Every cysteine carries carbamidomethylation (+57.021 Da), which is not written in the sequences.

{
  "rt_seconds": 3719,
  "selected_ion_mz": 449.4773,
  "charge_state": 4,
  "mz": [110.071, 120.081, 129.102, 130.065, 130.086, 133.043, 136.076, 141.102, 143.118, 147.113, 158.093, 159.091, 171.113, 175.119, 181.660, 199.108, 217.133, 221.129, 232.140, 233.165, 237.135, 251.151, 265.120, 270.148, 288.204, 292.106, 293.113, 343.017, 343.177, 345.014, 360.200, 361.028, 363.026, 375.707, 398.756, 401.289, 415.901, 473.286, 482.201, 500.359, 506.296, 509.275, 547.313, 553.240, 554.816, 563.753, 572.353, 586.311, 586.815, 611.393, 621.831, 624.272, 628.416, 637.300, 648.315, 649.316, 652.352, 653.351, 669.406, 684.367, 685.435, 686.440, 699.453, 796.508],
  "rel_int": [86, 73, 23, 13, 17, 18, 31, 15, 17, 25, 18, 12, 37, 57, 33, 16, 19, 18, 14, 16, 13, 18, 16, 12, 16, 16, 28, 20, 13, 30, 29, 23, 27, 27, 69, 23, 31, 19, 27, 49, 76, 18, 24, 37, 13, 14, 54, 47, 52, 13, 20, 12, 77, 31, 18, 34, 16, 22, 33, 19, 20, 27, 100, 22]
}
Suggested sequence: DTHGAAACWRPVLQGR, confident
Modifications: only the fixed ones
Monoisotopic mass: 1793.8744 Da
Error: +3.2 ppm
Bond coverage: 10 of 15
Protein: Probable helicase HelZ (helZ, I6YCF3)
Protein's organism: Mycobacterium tuberculosis
Neutral mass: 1793.880 Da
Peak assignments:
y1 +R	175.119
y2 +G	232.140
y3 +Q	360.200
y4 +L	473.286
y5 +V	572.353
y6 +P	669.406
y8(2+) +WR	506.296
y9(2+) +C	586.311
y10(2+) +A	621.831
b5	482.201
b6 +A	553.240
b7 +A	624.272
b10(2+) +CWR	563.753
y1-NH3	158.093
y3-NH3	343.177
Imm-H	110.071
Imm-C(cam)	133.043
Imm-W	159.091
y9(2+)+i	586.815
Apparently also in the isolation window: TPAQVLLR, charge 2, m/z 449.28; its peaks: b2 199.108, b3 270.148, y2 288.204, y3 401.289, y4 500.359, y5 628.416, y6 699.453, y7 796.508

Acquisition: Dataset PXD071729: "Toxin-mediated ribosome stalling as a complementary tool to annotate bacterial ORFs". The sample was prepared from Mycobacterium tuberculosis H37Rv. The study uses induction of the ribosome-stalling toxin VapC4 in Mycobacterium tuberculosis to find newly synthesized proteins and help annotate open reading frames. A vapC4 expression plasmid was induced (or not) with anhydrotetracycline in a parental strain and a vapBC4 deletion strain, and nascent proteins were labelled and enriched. The digestion used trypsin. Instrument for these spectra: Orbitrap Eclipse.